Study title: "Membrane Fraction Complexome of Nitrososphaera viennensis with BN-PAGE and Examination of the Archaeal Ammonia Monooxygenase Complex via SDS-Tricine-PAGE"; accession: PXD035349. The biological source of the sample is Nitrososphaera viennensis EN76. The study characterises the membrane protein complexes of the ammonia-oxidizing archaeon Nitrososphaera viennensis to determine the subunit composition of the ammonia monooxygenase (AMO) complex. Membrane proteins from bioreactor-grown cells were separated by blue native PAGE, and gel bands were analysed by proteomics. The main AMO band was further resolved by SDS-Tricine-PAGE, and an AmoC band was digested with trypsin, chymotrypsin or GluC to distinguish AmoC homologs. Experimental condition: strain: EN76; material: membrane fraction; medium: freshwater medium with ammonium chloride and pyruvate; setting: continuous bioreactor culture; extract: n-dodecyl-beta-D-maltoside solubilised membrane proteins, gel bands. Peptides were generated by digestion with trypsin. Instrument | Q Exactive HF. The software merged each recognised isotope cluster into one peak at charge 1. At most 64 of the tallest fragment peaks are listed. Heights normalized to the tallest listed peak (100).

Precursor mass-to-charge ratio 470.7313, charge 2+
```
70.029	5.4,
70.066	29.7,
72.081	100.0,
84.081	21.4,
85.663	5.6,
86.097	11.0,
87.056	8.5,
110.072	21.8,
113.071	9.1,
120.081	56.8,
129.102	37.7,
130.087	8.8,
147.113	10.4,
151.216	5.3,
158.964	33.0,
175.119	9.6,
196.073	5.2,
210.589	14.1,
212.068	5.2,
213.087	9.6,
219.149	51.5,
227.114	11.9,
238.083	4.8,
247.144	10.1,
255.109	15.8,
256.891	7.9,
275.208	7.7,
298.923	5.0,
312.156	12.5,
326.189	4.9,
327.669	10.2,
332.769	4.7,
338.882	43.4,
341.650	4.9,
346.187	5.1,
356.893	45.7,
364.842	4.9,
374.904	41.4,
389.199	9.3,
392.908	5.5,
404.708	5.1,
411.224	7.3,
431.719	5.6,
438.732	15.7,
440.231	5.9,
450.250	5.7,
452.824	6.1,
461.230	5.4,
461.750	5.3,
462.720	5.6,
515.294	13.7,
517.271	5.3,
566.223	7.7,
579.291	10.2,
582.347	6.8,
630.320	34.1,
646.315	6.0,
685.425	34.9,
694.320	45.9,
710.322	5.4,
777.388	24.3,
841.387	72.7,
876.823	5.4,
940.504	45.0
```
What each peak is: 147.113 y1 | 450.250 y3 | 579.291 y4 | 694.320 y5 | 841.387 y6 | 247.144 b2 | 129.102 y1-H2O | 130.087 y1-NH3 | 515.294 y4-CH4SO | 630.320 y5-CH4SO | 777.388 y6-CH4SO | 219.149 a2 | 438.732 precursor-CH4SO^2 | 72.081 imm V | 84.081 imm K-NH3 | 120.081 imm F
Candidate: VFDEM(+15.99)RK
Certainty: almost certain, 99%
Could also be: none
Modifications: oxidation on M5
Formula: C40H65N11O13S
Precursor error: -0.4 ppm
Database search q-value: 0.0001
Protein: histidine kinase (NVIE_001570, A0A060HME2)
Position in protein: 372-378